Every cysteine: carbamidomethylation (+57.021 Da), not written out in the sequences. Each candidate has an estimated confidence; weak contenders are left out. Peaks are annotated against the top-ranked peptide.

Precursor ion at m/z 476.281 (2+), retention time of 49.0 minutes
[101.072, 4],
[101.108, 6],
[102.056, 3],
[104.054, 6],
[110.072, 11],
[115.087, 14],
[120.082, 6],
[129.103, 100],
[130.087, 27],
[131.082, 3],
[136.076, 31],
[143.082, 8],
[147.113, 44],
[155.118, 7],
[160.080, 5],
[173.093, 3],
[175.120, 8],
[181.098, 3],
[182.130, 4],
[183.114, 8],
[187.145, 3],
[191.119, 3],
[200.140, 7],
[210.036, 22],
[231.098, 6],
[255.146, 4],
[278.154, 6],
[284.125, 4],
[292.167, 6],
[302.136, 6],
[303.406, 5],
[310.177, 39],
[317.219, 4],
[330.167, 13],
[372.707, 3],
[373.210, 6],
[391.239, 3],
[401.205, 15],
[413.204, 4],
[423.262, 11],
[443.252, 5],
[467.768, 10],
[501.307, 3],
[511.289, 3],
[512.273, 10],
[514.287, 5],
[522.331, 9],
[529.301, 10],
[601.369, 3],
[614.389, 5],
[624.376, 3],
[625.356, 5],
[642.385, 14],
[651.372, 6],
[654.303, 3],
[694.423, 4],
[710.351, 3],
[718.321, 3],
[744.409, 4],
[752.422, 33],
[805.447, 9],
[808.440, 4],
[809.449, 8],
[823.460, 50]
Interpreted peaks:
* 147.113 = y1
* 310.177 = y2
* 423.262 = y3
* 522.331 = y4
* 651.372 = y5
* 752.422 = y6
* 823.460 = y7
* 200.140 = b2
* 529.301 = b5
* 642.385 = b6
* 805.447 = b7
* 129.103 = y1-H2O
* 130.087 = y1-NH3
* 292.167 = y2-H2O
* 182.130 = b2-H2O
* 183.114 = b2-NH3
* 413.204 = b4-NH3
* 511.289 = b5-H2O
* 512.273 = b5-NH3
* 624.376 = b6-H2O
* 625.356 = b6-NH3
* 101.108 = a1
* 501.307 = a5
* 614.389 = a6
* 467.768 = precursor-NH3++
* 173.093 = internal AT
* 231.098 = internal TE
* 284.125 = internal ATE-H2O
* 302.136 = internal ATE
* 330.167 = internal TEV
* 401.205 = internal ATEV
* 443.252 = internal TEVI
* 102.056 = Imm-E
* 136.076 = Imm-Y
Call: KATEVIYK (99%)
Mods: none
Molecular formula: C44H74N10O13
Calculated monoisotopic mass: 950.5437 Da
Bond coverage: 7 of 7
Source protein: ADP,ATP carrier protein (sesB, Q26365)
Protein positions: 259-266
Organism: Drosophila melanogaster
Residues whose order the peaks leave open: none

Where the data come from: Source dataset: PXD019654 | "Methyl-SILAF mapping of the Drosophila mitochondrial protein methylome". The sample was taken from Drosophila melanogaster. Proteins were digested with trypsin. For these spectra the fragmentation method was HCD.